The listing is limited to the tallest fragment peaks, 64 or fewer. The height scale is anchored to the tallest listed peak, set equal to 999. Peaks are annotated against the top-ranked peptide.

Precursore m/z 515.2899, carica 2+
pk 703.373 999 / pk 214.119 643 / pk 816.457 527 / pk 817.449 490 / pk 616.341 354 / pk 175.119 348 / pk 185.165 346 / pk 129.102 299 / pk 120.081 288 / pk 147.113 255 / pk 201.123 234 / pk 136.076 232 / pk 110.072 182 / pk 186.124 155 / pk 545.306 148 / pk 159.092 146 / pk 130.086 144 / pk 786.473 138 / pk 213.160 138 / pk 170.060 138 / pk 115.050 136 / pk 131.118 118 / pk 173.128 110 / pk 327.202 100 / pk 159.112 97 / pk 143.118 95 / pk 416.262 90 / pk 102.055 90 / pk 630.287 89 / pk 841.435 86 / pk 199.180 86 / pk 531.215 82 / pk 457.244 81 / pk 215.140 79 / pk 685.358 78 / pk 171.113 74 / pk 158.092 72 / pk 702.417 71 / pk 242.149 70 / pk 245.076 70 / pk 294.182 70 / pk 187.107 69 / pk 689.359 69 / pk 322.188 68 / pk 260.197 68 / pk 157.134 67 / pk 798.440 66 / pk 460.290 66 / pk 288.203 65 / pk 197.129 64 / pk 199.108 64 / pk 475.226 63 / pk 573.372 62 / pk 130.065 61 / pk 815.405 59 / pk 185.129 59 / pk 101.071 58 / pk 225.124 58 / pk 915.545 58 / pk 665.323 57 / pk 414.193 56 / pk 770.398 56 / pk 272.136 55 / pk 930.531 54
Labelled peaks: y1 +R 175.119 | y2 +L 288.203 | y3 +Q 416.262 | y4 +E 545.306 | y5 +A 616.341 | y6 +S 703.373 | y7 +L 816.457 | b1 +[Carbamyl]-A 115.050 | b2 +V 214.119 | b3 +L 327.202 | y1-NH3 158.092 | y6-H2O 685.358 | y7-H2O 798.440 | a2 186.124 | Q immonium 101.071 | E immonium 102.055
Call: [Carbamyl]-AVLSAEQLR
Chance of being right: 99%
PTMs: carbamylation on the N-terminus; Precursor error: +3.7 ppm; Bond coverage: 8 of 8; Taxon: Homo sapiens; Order taken from the database: none

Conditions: Sample species: Homo sapiens. Protein cleavage by trypsin. The data were collected using HCD fragmentation.